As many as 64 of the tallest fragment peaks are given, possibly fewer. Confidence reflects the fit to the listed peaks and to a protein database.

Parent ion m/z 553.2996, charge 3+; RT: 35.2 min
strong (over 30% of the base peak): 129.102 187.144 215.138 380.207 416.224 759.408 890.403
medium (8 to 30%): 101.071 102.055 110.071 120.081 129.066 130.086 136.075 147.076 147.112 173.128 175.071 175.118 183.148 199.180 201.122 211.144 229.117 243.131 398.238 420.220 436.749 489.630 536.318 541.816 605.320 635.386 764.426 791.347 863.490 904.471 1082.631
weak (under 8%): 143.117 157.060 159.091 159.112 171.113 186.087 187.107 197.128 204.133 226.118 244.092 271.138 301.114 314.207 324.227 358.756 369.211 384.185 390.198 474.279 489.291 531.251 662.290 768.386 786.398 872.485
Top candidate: SSSGVSAPLIPK[GG]SGTR - 0.90
Mods: a diglycine remnant of ubiquitin on K12 | Explained intensity: 34% | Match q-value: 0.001 | From protein: Copper transporter 5 (COPT5, Q93VM8) | Location: 66-81 | Protein's organism: Arabidopsis thaliana | Order not shown by the fragments: S3-A7, P8-L9, P11-K12, S13-T15
Fragment annotation:
- 147.076: a2
- 157.060: b2-H2O
- 175.071: b2
- 175.118: y1
- 244.092: b3-H2O
- 301.114: b4-H2O
- 324.227: int. PLI
- 369.211: int. SAPL
- 380.207: y6²⁺
- 420.220: y4
- 436.749: y7²⁺
- 541.816: y9²⁺
- 759.408: y6
- 768.386: b9-H2O
- 786.398: b9
- 872.485: y7
- 1082.631: y9

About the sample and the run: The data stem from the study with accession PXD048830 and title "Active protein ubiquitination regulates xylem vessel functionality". The sample under study is from Arabidopsis thaliana. Arabidopsis seedlings carrying inducible VND7-VP16-GR, vector control, and seiv6 or seiv9 suppressor mutants were treated with dexamethasone or DMSO for 6 h. Ubiquitinated peptides were enriched and profiled to see how VND7 induction changes ubiquitination and how seiv mutations disturb it. Recorded for this sample: material: seedling; treatment: dexamethasone (DEX); dose: 10 uM; time: 6 h; medium: Murashige and Skoog medium; extract: ubiquitin remnant (K-ε-GG) peptide immunoprecipitation. Peptides were generated by digestion with trypsin. Instrument and fragmentation method: Q Exactive Plus, HCD.